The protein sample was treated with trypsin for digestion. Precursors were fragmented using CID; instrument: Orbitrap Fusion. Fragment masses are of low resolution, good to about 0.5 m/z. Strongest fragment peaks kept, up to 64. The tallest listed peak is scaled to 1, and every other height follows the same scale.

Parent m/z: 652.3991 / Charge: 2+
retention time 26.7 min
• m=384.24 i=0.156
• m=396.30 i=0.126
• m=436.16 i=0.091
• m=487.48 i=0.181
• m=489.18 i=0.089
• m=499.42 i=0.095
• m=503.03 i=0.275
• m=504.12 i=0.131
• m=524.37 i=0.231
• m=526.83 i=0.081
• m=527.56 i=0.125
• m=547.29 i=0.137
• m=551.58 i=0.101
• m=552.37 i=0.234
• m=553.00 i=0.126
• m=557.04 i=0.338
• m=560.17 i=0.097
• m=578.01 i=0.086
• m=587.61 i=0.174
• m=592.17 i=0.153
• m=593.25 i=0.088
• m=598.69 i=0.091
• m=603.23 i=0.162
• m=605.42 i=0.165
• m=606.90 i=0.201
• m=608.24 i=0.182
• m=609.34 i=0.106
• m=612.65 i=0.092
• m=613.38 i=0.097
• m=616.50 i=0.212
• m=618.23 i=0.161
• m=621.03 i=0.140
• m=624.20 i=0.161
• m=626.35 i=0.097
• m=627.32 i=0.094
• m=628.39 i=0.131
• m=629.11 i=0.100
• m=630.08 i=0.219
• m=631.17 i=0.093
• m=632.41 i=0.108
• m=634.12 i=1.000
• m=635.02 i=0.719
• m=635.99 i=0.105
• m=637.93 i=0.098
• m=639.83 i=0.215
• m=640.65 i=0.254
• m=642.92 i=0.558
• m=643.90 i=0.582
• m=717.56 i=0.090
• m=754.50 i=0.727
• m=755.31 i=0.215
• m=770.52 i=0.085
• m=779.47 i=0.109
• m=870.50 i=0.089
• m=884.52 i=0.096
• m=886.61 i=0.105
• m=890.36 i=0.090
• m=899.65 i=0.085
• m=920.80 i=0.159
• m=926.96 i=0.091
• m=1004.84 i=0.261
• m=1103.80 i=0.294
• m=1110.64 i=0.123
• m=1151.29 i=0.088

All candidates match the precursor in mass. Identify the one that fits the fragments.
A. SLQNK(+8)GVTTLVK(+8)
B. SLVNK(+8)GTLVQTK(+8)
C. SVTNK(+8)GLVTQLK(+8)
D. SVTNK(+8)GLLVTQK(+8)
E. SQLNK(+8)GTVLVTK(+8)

SLVNK(+8)GTLVQTK(+8), labeled B.

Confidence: firm
Ions assigned: y3 (384.24); b4-H2O (396.30); y9^2+ (503.03); precursor-H2O^2+ (642.92); y7 (754.50); y7 13C (755.31); b9 (920.80); y9 (1004.84); y10 (1103.80)